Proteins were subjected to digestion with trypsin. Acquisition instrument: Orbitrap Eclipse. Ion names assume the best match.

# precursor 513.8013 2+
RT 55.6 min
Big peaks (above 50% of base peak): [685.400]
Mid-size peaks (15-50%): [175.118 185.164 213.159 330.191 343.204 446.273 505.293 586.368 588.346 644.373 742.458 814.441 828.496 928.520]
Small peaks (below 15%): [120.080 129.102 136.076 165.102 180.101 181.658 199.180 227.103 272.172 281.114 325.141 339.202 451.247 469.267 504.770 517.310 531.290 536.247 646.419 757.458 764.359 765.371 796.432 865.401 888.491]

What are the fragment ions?
175.118	y1
446.273	y4
517.310	y5
588.346	y6
685.400	y7
343.204	y7 2+
814.441	y8
213.159	b2
796.432	y8-H2O
185.164	a2
505.293	parent-NH3 2+
227.103	EP internal

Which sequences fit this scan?
VIEPAAGLTR [99%]

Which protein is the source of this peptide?
Glycine--tRNA ligase (glyQS, P9WFV7), residues 322 to 331.

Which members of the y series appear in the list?
y1, y4, y5, y6, y7 and y8.

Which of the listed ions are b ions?
b2.

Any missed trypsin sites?
There are none.